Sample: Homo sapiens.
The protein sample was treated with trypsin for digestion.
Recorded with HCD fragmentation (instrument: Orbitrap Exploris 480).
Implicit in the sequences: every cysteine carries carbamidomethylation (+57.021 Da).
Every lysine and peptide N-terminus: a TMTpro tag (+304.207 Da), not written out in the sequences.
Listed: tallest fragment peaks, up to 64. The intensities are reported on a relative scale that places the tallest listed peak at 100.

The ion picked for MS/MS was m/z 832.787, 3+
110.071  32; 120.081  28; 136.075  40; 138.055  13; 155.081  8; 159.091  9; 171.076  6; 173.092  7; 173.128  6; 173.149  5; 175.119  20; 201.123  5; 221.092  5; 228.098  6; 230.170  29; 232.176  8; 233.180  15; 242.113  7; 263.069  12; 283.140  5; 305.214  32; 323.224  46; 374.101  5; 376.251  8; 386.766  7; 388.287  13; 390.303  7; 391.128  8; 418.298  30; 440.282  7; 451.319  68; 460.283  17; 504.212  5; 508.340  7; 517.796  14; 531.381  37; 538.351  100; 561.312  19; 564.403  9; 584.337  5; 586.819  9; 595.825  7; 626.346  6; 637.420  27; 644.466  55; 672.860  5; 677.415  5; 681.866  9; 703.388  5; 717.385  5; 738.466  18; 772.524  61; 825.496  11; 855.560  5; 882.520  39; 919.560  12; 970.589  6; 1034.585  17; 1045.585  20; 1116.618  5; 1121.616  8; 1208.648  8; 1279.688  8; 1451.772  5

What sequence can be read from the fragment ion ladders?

Given a precursor m/z of 832.787 and a charge of 3+, the neutral mass equals 2495.339 Da.

The y-ion series, read from the C-terminus, with a start of 19.018 (water plus a proton):
y1 451.319: +432.301 = K(+304.21)
y2 538.351: +87.032 = S
y3 637.420: +99.069 = V
y4 738.466: +101.046 = T
y5 825.496: +87.030 = S
y6 882.520: +57.024 = G
y7 1045.585: +163.065 = Y
y8 1116.618: +71.033 = A
Gap from the last y ion to MH+: 1379.73 = residues left unassigned

b series read N-terminus first; origin at a proton (1.007):
b1 418.298: +417.291 = L/I with the terminal +304.21
b2 531.381: +113.083 = L/I
b3 644.466: +113.085 = L/I
b4 772.524: +128.058 = Q
b5 919.560: +147.036 = M(+15.99)
b6 1034.585: +115.025 = D
b7 1121.616: +87.031 = S
b8 1208.648: +87.032 = S
b9 1279.688: +71.040 = A
b11 1451.772: +172.084 = perhaps A + T (order unknown)

Given the precursor mass, the b ion at 1279.688 and the y ion at 1116.618 break bonds that are 101.05 apart: T

LLLQM(ox)DSSATAYGSTVSK is the matched peptide, and its calculated mass is 2495.344 Da. Caveat: nothing in these steps tells L from I.

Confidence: secure
Annotated peaks: 451.319 (y1 +K); 538.351 (y2 +S); 637.420 (y3 +V); 738.466 (y4 +T); 825.496 (y5 +S); 882.520 (y6 +G); 1045.585 (y7 +Y); 1116.618 (y8 +A); 418.298 (b1 +L); 531.381 (b2 +L); 644.466 (b3 +L); 772.524 (b4 +Q); 919.560 (b5 +M(ox)); 1034.585 (b6 +D); 1121.616 (b7 +S); 1208.648 (b8 +S); 1279.688 (b9 +A); 1451.772 (b11 +TA); 855.560 (b5-CH4SO); 970.589 (b6-CH4SO); 390.303 (a1); 155.081 (int(AT-H2O)); 173.092 (int(AT)); 173.128 (int(TV-CO)); 201.123 (int(TV)); 221.092 (int(YG)); 263.069 (int(M(ox)D)); 391.128 (int(QM(ox)D)); 504.212 (int(LQM(ox)D)); 136.075 (immonium Y); 305.214 (cleaved tag)